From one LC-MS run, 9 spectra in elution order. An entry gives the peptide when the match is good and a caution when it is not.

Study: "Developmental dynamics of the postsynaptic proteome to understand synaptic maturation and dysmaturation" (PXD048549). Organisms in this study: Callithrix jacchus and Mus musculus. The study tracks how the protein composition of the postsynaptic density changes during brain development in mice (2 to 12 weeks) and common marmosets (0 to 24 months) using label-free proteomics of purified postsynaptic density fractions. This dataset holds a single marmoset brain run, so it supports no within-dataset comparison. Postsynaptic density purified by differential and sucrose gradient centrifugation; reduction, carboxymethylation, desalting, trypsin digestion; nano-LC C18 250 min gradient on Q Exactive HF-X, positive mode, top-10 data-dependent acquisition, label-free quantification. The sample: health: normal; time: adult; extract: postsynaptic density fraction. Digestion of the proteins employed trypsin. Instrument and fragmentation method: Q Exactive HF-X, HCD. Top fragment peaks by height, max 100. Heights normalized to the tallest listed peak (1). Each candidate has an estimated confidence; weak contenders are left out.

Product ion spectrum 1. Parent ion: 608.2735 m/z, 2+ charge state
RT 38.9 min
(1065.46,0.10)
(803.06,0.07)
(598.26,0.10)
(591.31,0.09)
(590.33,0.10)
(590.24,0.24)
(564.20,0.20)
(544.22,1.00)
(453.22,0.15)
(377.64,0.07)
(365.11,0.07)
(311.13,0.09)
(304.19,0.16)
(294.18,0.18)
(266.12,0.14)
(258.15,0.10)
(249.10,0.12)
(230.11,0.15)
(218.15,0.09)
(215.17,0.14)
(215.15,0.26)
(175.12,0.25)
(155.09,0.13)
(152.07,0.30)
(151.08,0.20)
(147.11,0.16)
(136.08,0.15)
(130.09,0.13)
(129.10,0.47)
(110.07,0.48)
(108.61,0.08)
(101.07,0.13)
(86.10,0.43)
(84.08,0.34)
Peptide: none found
Neutral mass: 1214.532 Da

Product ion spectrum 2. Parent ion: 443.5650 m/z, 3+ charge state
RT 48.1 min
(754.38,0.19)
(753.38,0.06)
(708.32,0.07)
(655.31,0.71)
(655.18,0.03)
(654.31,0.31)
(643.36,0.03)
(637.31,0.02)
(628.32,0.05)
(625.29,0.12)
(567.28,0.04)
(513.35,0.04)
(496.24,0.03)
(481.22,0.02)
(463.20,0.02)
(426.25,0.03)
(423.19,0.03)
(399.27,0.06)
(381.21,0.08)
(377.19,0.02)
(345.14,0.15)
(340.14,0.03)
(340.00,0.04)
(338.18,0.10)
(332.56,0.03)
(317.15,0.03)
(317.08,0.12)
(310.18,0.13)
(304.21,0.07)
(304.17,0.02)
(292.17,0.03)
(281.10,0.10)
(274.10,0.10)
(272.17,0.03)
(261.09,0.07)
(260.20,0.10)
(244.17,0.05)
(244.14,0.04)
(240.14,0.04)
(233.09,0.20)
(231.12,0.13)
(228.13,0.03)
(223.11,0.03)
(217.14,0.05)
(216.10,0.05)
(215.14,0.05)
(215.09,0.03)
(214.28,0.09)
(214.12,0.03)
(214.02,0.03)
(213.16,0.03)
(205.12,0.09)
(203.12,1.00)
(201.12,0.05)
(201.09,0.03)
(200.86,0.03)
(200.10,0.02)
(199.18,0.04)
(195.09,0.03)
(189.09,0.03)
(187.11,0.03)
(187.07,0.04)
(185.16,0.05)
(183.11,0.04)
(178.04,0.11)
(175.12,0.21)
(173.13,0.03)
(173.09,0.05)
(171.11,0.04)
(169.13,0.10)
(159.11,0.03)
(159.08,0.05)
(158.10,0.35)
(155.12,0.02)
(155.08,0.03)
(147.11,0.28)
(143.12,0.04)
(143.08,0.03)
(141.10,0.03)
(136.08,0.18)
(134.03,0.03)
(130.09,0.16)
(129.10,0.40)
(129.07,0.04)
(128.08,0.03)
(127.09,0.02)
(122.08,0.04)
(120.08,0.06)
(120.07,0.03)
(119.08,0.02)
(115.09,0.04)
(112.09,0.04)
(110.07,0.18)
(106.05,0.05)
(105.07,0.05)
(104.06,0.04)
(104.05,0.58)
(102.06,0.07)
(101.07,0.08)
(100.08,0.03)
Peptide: no peptide assigned
Neutral mass: 1327.673 Da

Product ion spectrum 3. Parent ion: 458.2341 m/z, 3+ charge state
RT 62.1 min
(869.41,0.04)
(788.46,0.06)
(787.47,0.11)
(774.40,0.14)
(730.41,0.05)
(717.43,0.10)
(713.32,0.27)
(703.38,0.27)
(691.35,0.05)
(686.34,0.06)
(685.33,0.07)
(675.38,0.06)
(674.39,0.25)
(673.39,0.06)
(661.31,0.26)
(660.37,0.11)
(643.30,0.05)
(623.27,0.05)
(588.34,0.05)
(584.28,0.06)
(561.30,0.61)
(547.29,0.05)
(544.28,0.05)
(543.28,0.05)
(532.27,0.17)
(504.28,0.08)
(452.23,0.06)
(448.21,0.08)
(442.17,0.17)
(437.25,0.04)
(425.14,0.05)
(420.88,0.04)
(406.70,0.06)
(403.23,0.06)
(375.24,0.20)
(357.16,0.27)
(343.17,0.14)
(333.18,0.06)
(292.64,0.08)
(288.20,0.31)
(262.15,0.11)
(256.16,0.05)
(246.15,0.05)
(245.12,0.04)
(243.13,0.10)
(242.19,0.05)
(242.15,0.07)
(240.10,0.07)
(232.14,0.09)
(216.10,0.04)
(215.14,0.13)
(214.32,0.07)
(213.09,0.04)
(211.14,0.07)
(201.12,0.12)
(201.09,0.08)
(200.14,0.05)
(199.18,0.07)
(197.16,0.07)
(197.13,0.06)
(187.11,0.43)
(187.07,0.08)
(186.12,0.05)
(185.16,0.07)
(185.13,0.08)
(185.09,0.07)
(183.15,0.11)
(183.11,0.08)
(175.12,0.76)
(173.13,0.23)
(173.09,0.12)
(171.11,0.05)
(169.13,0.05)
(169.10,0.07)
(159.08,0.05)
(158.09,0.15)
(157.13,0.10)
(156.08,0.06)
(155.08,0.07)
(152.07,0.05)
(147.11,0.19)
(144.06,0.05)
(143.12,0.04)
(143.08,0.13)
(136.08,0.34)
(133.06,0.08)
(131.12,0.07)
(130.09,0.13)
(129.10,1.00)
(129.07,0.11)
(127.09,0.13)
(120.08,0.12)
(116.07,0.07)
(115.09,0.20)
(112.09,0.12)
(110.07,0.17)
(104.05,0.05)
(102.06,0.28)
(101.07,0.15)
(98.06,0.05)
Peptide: unknown
Neutral mass: 1371.680 Da

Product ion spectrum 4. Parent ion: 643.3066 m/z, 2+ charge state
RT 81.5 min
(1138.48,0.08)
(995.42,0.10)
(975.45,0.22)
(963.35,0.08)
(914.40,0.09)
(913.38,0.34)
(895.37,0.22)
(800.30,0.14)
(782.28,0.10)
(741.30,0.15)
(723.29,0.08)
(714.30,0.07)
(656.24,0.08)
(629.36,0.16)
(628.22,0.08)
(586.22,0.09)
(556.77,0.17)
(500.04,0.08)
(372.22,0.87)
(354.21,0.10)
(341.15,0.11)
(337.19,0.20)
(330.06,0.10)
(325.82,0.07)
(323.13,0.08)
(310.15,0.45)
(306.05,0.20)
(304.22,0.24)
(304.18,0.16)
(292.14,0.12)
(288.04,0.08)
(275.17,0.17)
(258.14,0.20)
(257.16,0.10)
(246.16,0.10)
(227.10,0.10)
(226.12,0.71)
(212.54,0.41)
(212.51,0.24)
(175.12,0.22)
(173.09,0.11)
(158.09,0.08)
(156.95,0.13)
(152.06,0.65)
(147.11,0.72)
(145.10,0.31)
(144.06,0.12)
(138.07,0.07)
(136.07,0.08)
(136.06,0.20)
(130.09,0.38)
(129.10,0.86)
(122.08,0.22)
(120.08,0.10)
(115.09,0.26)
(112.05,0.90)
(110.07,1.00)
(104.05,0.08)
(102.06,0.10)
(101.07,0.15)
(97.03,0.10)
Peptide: unknown
Neutral mass: 1284.599 Da

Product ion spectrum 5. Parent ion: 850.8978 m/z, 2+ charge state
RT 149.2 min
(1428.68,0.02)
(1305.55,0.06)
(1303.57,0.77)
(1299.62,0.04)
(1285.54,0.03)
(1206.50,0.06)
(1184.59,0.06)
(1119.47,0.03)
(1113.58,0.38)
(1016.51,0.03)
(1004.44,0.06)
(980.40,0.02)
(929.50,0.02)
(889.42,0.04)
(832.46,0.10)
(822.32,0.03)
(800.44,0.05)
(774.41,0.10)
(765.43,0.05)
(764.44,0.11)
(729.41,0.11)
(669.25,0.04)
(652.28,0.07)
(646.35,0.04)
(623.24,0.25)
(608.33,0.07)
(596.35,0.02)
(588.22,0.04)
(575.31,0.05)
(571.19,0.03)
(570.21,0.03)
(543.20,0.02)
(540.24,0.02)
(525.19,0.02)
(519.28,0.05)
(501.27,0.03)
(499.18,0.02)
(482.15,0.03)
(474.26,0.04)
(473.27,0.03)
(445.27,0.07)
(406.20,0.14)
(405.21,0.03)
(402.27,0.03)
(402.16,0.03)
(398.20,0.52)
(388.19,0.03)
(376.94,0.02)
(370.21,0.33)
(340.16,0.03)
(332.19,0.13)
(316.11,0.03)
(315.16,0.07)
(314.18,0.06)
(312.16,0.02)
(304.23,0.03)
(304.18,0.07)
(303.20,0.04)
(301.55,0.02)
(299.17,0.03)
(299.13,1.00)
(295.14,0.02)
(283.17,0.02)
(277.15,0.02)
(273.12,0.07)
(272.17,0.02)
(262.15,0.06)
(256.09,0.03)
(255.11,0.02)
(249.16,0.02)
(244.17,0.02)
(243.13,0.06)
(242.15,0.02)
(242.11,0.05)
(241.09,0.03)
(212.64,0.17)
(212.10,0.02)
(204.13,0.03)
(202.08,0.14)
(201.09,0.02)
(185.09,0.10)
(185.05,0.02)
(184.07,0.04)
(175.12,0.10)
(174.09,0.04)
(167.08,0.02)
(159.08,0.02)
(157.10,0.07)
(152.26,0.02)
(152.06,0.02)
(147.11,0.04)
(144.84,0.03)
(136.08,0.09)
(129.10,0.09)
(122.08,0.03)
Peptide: none found
Neutral mass: 1699.781 Da

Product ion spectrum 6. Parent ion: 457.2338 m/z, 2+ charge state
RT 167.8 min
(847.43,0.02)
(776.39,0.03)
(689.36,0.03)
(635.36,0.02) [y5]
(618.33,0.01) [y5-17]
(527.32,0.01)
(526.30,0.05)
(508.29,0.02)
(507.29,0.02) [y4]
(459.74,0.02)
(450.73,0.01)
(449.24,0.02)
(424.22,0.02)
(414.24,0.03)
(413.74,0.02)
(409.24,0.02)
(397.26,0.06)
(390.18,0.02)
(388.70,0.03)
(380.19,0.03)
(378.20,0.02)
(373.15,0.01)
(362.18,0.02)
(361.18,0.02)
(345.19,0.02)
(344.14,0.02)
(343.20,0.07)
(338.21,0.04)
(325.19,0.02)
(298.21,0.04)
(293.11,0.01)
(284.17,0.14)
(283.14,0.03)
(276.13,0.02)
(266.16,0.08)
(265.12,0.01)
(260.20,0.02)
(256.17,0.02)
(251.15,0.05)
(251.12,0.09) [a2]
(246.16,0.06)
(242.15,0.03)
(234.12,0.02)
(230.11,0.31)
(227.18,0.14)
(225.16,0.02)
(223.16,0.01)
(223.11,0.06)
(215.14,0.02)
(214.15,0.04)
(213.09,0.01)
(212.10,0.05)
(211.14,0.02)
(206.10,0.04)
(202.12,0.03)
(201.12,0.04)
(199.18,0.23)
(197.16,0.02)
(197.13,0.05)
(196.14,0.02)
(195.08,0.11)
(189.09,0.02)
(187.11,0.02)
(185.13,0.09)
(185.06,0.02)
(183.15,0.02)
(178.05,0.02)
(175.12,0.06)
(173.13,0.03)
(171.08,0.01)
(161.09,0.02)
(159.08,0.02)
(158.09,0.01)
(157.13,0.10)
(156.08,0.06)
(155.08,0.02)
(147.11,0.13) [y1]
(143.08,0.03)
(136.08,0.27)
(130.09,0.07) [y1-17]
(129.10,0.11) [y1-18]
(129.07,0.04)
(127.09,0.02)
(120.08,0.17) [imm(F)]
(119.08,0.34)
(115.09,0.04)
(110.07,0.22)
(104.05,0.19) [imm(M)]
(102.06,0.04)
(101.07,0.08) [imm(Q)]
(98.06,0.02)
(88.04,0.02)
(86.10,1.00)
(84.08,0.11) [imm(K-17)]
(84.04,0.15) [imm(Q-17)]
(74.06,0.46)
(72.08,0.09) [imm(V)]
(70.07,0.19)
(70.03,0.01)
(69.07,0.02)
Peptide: MFQNFVK, probability 0.40
Neutral mass: 912.453 Da

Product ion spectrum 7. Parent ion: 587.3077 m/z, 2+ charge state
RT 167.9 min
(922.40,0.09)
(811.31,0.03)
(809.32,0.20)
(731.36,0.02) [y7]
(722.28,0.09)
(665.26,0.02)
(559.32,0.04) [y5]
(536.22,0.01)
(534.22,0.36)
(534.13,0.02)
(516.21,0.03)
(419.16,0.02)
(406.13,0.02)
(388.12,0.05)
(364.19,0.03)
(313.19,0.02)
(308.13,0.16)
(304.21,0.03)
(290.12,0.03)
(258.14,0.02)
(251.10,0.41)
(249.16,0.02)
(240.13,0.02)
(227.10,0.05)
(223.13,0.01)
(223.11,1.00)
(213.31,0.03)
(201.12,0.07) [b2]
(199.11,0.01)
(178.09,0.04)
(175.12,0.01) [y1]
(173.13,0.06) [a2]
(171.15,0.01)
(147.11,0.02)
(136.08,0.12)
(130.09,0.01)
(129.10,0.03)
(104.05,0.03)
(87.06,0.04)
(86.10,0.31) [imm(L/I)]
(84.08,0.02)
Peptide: SLLEGDPSISR, probability 0.30
Neutral mass: 1172.601 Da
Looks chimeric with: SYLSGMPEC(+58.01)K, 2+, precursor 586.75. Ions: y1 = 147.11, b2 = 251.10, y2 = 308.13, b3 = 364.19, y4 = 534.22, y5 = 665.26, y6 = 722.28, y7 = 809.32, y8 = 922.40

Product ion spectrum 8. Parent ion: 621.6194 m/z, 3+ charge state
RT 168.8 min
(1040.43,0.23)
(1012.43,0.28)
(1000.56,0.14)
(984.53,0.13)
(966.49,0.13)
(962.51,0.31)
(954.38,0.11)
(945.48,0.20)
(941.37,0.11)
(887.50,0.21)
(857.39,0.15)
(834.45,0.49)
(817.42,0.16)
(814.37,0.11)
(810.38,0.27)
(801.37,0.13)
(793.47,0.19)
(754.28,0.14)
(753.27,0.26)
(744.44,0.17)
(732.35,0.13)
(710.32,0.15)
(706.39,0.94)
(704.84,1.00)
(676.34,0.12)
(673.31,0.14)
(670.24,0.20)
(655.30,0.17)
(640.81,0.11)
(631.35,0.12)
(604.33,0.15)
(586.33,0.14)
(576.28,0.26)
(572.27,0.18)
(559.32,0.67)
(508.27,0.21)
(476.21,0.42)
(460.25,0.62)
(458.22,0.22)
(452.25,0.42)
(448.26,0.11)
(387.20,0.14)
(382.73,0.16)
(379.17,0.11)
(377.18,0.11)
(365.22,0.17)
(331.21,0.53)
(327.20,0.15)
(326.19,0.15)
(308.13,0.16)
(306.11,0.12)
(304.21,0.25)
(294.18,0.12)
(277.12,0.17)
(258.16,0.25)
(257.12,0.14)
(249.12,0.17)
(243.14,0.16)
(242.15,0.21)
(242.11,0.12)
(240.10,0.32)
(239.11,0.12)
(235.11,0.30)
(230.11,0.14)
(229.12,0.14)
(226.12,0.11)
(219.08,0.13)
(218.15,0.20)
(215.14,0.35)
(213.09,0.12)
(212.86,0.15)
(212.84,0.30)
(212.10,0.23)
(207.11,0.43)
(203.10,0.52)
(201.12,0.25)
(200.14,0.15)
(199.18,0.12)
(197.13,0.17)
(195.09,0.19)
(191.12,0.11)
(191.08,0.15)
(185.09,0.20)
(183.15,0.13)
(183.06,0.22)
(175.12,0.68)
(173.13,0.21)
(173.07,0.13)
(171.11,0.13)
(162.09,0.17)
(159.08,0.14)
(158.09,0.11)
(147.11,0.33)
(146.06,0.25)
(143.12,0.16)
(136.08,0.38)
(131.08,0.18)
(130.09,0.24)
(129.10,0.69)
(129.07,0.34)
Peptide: unidentified
Neutral mass: 1861.836 Da

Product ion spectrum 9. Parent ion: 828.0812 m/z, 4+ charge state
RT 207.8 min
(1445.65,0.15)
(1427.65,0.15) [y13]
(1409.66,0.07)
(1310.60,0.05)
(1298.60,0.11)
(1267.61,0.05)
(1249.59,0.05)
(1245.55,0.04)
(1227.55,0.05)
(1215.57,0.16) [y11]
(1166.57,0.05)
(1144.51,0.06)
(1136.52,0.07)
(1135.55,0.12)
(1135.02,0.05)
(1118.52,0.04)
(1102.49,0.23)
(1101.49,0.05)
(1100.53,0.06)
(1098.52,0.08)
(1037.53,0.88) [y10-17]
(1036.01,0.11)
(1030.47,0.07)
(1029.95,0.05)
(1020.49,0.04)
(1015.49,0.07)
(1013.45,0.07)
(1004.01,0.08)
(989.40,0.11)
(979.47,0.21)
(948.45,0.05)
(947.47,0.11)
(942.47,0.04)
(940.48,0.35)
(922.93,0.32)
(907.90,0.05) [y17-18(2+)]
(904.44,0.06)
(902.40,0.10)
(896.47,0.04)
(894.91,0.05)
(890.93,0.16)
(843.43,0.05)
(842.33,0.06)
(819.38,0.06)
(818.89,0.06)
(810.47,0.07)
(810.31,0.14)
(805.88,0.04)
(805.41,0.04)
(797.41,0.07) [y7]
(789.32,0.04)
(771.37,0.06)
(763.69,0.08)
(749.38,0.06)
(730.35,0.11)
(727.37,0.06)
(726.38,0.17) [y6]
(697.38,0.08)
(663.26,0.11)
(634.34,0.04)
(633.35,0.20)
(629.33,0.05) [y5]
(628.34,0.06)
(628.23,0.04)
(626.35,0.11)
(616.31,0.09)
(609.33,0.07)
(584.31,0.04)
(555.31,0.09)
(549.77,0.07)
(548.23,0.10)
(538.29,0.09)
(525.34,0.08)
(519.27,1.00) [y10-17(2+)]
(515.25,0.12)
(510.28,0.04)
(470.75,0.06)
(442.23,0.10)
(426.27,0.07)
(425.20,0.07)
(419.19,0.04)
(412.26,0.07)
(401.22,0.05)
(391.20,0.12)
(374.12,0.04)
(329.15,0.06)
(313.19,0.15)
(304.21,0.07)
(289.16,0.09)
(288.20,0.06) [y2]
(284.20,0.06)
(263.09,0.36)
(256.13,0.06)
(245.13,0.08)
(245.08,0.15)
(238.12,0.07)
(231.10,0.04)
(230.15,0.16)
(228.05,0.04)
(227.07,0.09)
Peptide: GHC(+58.01)EEGLC(+58.01)IC(+58.01)EEGYQGPDC(+58.01)SAVAPPEDLR, probability 0.90
Formula: C134H201N35O55S4 | Calculated monoisotopic mass: 3308.2890 Da | Bond coverage: 6 of 28 | Protein: Tenascin-R (TNR, F7C5R7) | Neutral mass: 3308.296 Da